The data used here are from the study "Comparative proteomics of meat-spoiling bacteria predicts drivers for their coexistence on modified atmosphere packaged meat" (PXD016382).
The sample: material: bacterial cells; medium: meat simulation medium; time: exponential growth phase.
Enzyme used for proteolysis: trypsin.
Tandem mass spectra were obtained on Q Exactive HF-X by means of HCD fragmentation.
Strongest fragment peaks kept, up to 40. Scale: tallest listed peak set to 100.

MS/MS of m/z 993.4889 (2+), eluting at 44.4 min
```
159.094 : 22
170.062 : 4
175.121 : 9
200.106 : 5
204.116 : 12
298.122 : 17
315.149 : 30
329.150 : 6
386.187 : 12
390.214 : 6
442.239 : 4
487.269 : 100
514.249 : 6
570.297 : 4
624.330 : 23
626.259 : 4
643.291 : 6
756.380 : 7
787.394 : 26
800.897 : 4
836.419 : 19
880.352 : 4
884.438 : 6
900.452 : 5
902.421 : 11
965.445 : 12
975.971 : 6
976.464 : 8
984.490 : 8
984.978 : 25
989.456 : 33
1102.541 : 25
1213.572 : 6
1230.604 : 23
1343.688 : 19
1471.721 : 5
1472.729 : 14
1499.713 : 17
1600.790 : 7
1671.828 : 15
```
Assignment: WQAQELQLSDYHPSQR, very high
Modified residues: none; Chemical formula: C87H128N26O28; Calculated monoisotopic mass: 1984.9391 Da; Precursor mass error: +12.1 ppm; Backbone bonds with an ion: 14 of 15; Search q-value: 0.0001; Source protein: DNA topoisomerase 4 subunit A (parC, A0ABP2B3T0); Taxon: Leuconostoc gasicomitatum; Observed mass: 1984.963 Da; Order taken from the database: S14-Q15
Annotation:
```
159.094 : 22 [immonium W]
170.062 : 4 [?]
175.121 : 9 [y1]
200.106 : 5 [internal QA]
204.116 : 12 [?]
298.122 : 17 [b2-NH3]
315.149 : 30 [b2]
329.150 : 6 [internal AQE]
386.187 : 12 [b3]
390.214 : 6 [y3]
442.239 : 4 [internal AQEL]
487.269 : 100 [y4]
514.249 : 6 [b4]
570.297 : 4 [?]
624.330 : 23 [y5]
626.259 : 4 [b5-NH3]
643.291 : 6 [b5]
756.380 : 7 [b6]
787.394 : 26 [y6]
800.897 : 4 [y13++]
836.419 : 19 [y14++]
880.352 : 4 [?]
884.438 : 6 [b7]
900.452 : 5 [y15++]
902.421 : 11 [y7]
965.445 : 12 [?]
975.971 : 6 [?]
976.464 : 8 [?]
984.490 : 8 [p-H2O++]
984.978 : 25 [p-NH3++]
989.456 : 33 [y8]
1102.541 : 25 [y9]
1213.572 : 6 [y10-NH3]
1230.604 : 23 [y10]
1343.688 : 19 [y11]
1471.721 : 5 [a12]
1472.729 : 14 [y12]
1499.713 : 17 [b12]
1600.790 : 7 [y13]
1671.828 : 15 [y14]
```